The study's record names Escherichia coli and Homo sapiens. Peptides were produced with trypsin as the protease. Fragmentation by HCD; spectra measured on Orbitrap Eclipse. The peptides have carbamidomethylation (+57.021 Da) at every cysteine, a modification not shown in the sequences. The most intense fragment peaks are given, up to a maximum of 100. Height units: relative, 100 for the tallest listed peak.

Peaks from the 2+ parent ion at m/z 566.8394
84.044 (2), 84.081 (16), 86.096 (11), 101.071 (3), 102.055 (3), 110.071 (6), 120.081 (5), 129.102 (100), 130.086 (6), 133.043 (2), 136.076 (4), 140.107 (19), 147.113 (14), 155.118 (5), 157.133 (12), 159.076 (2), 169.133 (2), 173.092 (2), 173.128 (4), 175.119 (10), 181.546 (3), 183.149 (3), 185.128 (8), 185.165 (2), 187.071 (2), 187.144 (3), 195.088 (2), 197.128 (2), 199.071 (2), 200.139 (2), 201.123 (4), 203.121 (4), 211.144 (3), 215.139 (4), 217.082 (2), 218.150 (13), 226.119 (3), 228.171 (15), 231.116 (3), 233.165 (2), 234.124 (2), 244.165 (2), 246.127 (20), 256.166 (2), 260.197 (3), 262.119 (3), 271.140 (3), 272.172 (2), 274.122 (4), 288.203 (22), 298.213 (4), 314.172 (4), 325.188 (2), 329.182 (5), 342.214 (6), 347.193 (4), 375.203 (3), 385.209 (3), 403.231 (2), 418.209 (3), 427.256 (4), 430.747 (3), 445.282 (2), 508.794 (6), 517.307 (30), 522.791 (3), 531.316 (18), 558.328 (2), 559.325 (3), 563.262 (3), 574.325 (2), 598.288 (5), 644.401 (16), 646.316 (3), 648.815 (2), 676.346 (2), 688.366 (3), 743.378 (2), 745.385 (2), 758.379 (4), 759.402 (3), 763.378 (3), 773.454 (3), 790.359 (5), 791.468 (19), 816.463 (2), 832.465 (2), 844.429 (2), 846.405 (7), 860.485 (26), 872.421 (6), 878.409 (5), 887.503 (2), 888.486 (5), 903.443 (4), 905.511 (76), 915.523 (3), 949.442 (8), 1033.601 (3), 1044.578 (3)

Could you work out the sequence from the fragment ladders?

Neutral mass 1131.664 Da (precursor m/z 566.8394, 2+).

y series read C-terminus first; origin at water plus a proton (19.018):
y1 147.113: +128.095 = K
y2 218.150: +71.037 = A
y3 347.193: +129.043 = E
y ion 531.316: +184.123 = perhaps A + L/I (order unknown)
y ion 644.401: +113.085 = L/I
y ion 791.468: +147.067 = F
y ion 905.511: +114.043 = N
y ion 1033.601: +128.090 = K
Going from the last y ion to the whole peptide (MH+): 99.07 = V

b fragments, read from the N-terminus, starting with one proton (1.007):
b2 228.171: +227.164 = perhaps K + V (order unknown)
b3 342.214: +114.043 = N
b ion 915.523: +573.309 = a stretch of undetermined residues
Taking water and the last b ion from MH+ leaves 199.14 = perhaps A + K (order unknown)

That gives VKNFL{184.123}EAK; these steps do not settle the rest. Read L as L or I.

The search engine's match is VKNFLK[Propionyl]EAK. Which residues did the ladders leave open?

184.123: K[Propionyl], 184.121 by calculation
Total: 1131.665 Da calculated, 1131.664 Da from the precursor.

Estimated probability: 90%
Peak assignments:
84.044 immonium E-H2O
84.081 immonium K-NH3
86.096 immonium L/I
102.055 immonium E
120.081 immonium F
129.102 y1-H2O
130.086 y1-NH3
147.113 y1
200.139 y2-H2O
201.123 y2-NH3
211.144 b2-NH3
218.150 y2
228.171 b2
325.188 b3-NH3
329.182 y3-H2O
342.214 b3
347.193 y3
375.203 internal NFL
385.209 internal K[Propionyl]EA
427.256 internal LK[Propionyl]E
445.282 internal FLK[Propionyl]
508.794 y8-NH3++
517.307 y8++
531.316 y4
558.328 p-NH3++
559.325 internal NFLK[Propionyl]
574.325 internal FLK[Propionyl]E
644.401 y5
773.454 y6-H2O
791.468 y6
887.503 y7-H2O
888.486 y7-NH3
905.511 y7
915.523 b7
1033.601 y8